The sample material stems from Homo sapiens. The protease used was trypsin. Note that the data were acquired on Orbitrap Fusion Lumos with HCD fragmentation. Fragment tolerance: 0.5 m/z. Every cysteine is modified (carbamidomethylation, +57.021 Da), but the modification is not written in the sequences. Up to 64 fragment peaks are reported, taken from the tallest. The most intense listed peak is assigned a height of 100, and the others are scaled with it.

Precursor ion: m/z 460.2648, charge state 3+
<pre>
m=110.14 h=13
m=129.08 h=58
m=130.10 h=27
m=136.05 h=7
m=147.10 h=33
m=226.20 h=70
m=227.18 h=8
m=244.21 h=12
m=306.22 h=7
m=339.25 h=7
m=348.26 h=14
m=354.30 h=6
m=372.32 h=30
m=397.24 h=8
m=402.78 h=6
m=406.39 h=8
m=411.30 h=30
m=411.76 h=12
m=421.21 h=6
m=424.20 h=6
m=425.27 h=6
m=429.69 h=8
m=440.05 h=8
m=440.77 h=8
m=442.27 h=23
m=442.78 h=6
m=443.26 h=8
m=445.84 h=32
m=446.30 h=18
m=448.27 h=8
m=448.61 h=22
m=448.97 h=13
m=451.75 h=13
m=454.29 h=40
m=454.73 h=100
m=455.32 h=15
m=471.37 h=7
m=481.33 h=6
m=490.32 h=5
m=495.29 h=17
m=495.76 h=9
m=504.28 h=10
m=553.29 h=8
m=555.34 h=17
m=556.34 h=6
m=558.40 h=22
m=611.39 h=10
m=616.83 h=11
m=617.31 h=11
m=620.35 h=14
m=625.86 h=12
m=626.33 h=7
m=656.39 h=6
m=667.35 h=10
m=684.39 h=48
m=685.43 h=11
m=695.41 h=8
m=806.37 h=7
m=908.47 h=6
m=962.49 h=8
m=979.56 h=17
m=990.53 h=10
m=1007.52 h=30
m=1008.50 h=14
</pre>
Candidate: no confident match